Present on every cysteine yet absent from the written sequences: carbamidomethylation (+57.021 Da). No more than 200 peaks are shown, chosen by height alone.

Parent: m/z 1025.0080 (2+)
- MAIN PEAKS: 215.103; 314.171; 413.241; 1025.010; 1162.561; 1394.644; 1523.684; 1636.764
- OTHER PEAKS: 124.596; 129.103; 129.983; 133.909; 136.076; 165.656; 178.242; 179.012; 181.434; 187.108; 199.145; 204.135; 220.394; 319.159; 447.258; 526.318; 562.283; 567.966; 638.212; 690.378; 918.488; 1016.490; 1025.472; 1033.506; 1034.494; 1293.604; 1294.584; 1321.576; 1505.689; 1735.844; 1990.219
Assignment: DVVVLETMEDIDKDKDGK
Estimated probability: 99%
Elemental formula: C86H145N21O34S
Precursor error: +1.5 ppm
Explained intensity: 83%
Backbone bonds with an ion: 14 of 17
Source protein: Reticulocalbin-3 (LOC113508566, A0A7E5X2Q6)
Species: Trichoplusia ni
Neutral mass: 2048.001 Da
Residues the ladder does not order: D1-V2, I11-D12, G17-K18
Ions assigned:
- 314.171: b3
- 215.103: b2
- 1636.764: y14
- 413.241: b4
- 1523.684: y13
- 1394.644: y12
- 1025.010: prec++
- 1162.561: y10
- 187.108: a2
- 690.378: y6
- 1033.506: y9
- 918.488: y8
- 1505.689: y13-H2O
- 1293.604: y11
- 1735.844: y15
- 562.283: y5
- 319.159: y3
- 1016.490: b9
- 447.258: y4
- 526.318: b5
- 204.135: y2
- 199.145: internal VV
- 129.103: y1-H2O

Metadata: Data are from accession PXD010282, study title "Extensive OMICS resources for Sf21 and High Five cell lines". Organisms in this study: Spodoptera frugiperda and Trichoplusia ni. Sample conditions: strain: High Five; material: cells; extract: tryptic peptides, high pH reversed-phase prefractionated; method: MaxQuant Andromeda peak list, HCD FTMS. Proteins were cut into peptides with trypsin. The software merged each recognised isotope cluster into one peak at charge 1.